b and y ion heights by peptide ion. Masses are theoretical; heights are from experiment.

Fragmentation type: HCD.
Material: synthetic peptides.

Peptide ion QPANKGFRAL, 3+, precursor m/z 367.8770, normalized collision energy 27
132.1019	4	y1
203.1390	2	y2
226.1186	17	b2
253.6579	2	y4(2+)
282.1686	4	y5(2+)
297.1557	4	b3
346.2161	17	y6(2+)
359.2401	10	y3
403.2376	23	y7(2+)
438.7561	41	y8(2+)
450.2459	5	b8(2+)
485.7645	7	b9(2+)
487.2825	12	y9(2+)
506.3085	31	y4
563.3300	100	y5
691.4250	10	y6
805.4679	2	y7
876.5050	1	y8

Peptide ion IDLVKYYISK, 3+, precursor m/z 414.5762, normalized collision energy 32
147.1128	64	y1
229.1183	100	b2
234.1448	93	y2
342.2024	12	b3
347.2289	31	y3
401.2289	20	y6(2+)
450.7631	14	y7(2+)
507.3051	8	y8(2+)
510.2922	32	y4
564.8186	24	y9(2+)
673.3555	66	y5
732.4291	4	b6
801.4505	84	y6
895.4924	5	b7
900.5189	29	y7

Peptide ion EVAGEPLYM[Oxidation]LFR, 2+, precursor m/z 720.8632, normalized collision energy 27
175.1190	4	y1
229.1183	19	b2
300.1554	6	b3
322.1874	5	y2
357.1768	6	b4
429.7307	1	y6(2+)
435.2714	4	y3
478.2571	52	y7(2+)
486.2195	14	b5
542.7784	1	y8(2+)
571.2892	1	y9(2+)
582.3068	7	y4
583.2722	1	b6
606.8077	4	y10(2+)
656.3419	1	y11(2+)
696.3563	1	b7
745.3702	11	y5
858.4542	4	y6
955.5070	100	y7
1006.4550	1	b9
1084.5496	4	y8
1119.5391	1	b10
1141.5710	14	y9
1212.6082	18	y10
1266.6075	1	b11

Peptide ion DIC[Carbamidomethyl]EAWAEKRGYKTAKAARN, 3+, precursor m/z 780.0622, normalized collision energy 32
133.0608	6	y1
229.1183	24	b2
389.1489	28	b3
431.2361	7	y4
518.1915	14	b4
559.3311	8	y5
589.2286	9	b5
618.3520	10	y11(2+)
630.3682	9	y6
682.3995	45	y12(2+)
731.4158	16	y7
746.9208	23	y13(2+)
782.4393	61	y14(2+)
804.3854	8	b13(2+)
875.4790	100	y15(2+)
910.9976	92	y16(2+)
975.5189	64	y17(2+)
989.9938	8	b17(2+)
1055.5342	86	y18(2+)
1079.5956	5	y10

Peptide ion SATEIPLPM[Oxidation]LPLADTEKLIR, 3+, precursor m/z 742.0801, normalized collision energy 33
159.0764	5	b2
175.1190	5	y1
260.1241	9	b3
288.2030	2	y2
389.1667	23	b4
401.2871	2	y3
502.2508	5	b5
529.3820	2	y4
578.3402	8	y10(2+)
634.8823	5	y11(2+)
708.4000	3	y12(2+)
756.9263	100	y13(2+)
759.4723	6	y6
813.4684	6	y14(2+)
861.9948	27	y15(2+)
874.4993	3	y7
918.5368	5	y16(2+)
945.5364	5	y8
1058.6205	2	y9
1155.6732	41	y10
1268.7573	7	y11
1512.8455	5	y13

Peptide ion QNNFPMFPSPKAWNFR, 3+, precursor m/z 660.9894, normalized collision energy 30
175.1190	4	y1
243.1088	10	b2
357.1517	8	b3
411.2245	2	y6(2+)
436.2303	1	y3
459.7509	21	y7(2+)
503.2669	4	y8(2+)
504.2201	2	b4
551.7933	31	y9(2+)
622.3096	6	y4
625.3275	39	y10(2+)
690.8477	10	y11(2+)
693.3467	11	y5
739.3741	100	y12(2+)
812.9083	15	y13(2+)
821.4417	5	y6
869.9297	10	y14(2+)
918.4944	20	y7
926.9512	1	y15(2+)
1005.5265	6	y8
1102.5792	39	y9
1249.6477	4	y10
1477.7408	1	y12